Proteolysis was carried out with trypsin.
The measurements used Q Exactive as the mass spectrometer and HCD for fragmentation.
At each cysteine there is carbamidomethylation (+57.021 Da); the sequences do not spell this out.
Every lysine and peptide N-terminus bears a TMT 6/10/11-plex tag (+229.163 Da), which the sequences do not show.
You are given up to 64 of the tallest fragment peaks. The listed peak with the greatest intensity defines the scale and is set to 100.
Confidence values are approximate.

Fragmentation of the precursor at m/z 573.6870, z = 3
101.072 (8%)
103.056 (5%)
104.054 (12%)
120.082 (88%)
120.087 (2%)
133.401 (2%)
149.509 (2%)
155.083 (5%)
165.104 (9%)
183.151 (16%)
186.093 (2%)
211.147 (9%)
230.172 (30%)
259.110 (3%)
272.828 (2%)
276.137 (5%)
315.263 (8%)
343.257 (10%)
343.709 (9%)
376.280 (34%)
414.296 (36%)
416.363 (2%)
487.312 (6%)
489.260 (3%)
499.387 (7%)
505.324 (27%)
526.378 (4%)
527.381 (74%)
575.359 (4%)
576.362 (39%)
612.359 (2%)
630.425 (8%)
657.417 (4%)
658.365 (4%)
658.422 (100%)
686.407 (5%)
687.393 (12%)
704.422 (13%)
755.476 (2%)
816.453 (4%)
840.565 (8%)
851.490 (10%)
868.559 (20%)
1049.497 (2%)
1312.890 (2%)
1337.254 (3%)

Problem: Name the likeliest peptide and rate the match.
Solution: IALMPLFQAEK
Certainty: confident, 99%

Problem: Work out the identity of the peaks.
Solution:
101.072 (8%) imm Q
103.056 (5%) unknown
104.054 (12%) imm M
120.082 (88%) imm F
120.087 (2%) unknown
133.401 (2%) unknown
149.509 (2%) unknown
155.083 (5%) unknown
165.104 (9%) unknown
183.151 (16%) internal PL-CO
186.093 (2%) unknown
211.147 (9%) internal PL
230.172 (30%) whole tag
259.110 (3%) unknown
272.828 (2%) unknown
276.137 (5%) internal FQ
315.263 (8%) a1+
343.257 (10%) b1+
343.709 (9%) y4-H2O++
376.280 (34%) y1+
414.296 (36%) b2+
416.363 (2%) unknown
487.312 (6%) y2-H2O+
489.260 (3%) internal MPLF
499.387 (7%) a3+
505.324 (27%) y2+
526.378 (4%) unknown
527.381 (74%) b3+
575.359 (4%) unknown
576.362 (39%) y3+
612.359 (2%) unknown
630.425 (8%) a4+
657.417 (4%) unknown
658.365 (4%) unknown
658.422 (100%) b4+
686.407 (5%) y4-H2O+
687.393 (12%) y4-NH3+
704.422 (13%) y4+
755.476 (2%) b5+
816.453 (4%) unknown
840.565 (8%) a6+
851.490 (10%) y5+
868.559 (20%) b6+
1049.497 (2%) unknown
1312.890 (2%) unknown
1337.254 (3%) unknown

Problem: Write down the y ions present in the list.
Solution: y1, y2, y3, y4 and y5.

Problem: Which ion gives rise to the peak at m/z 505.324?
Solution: m/z: 505.324 | Ion: y2+ | Description: the last 2 residues (EK), charge 1+

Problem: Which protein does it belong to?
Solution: NADH dehydrogenase [ubiquinone] 1 alpha subcomplex subunit 13 (Ndufa13, Q9ERS2, Mus musculus), residues 69 to 79.